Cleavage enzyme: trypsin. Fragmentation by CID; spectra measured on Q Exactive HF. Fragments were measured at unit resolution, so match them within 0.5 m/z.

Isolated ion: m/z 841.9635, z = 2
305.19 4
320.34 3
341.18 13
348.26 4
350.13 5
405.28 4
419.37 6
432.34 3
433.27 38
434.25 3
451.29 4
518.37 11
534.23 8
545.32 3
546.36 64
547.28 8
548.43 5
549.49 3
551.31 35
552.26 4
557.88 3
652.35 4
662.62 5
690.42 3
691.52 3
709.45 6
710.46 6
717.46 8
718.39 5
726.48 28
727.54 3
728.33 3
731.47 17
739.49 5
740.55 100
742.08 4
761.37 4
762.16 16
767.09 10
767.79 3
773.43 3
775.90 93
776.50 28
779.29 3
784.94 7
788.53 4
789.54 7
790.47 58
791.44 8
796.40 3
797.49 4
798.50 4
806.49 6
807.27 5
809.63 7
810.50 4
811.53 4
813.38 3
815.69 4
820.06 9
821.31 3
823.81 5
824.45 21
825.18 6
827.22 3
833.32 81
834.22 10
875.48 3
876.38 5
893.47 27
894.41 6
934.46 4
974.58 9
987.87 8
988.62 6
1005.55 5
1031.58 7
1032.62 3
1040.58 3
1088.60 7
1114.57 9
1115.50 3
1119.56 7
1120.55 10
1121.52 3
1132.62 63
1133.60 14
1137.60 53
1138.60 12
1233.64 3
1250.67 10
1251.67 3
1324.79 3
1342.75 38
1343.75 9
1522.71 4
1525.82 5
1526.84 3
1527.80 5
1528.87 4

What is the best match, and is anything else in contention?
(tmtpro)-QIPFPSGTPLHAN
How sure: very strong
Next best: none found

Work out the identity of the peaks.
341.18 y3+, 551.31 y5+, 652.35 y6+, 709.45 y7+, 796.40 y8+, 893.47 y9+, 1040.58 y10+, 1137.60 y11+, 1250.67 y12+, 433.27 b1+, 546.36 b2+, 790.47 b4+, 974.58 b6+, 1031.58 b7+, 1132.62 b8+, 1342.75 b10+, 740.55 b11++, 775.90 b12++, 534.23 y5-NH3+, 875.48 y9-H2O+, 876.38 y9-NH3+, 1119.56 y11-H2O+, 1120.55 y11-NH3+, 1233.64 y12-NH3+, 773.43 b4-NH3+, 1114.57 b8-H2O+, 1324.79 b10-H2O+, 731.47 b11-H2O++, 767.09 b12-H2O++, 405.28 a1+, 518.37 a2+, 833.32 precursor-H2O++, 434.25 b1+ 13C, 547.28 b2+ 13C, 552.26 y5+ 13C, 791.44 b4+ 13C, 894.41 y9+ 13C, 1032.62 b7+ 13C, 1115.50 b8-H2O+ 13C, 1121.52 y11-NH3+ 13C, 1133.60 b8+ 13C, 1138.60 y11+ 13C, 1251.67 y12+ 13C, 1343.75 b10+ 13C

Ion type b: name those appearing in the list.
b1, b2, b4, b6, b7, b8, b10, b11 and b12.

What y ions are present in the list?
y3, y5, y6, y7, y8, y9, y10, y11 and y12.

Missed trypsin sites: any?
It has none.

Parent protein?
Aminoacyl tRNA synthase complex-interacting multifunctional protein 1 (AIMP1, Q12904), residues 77 to 89.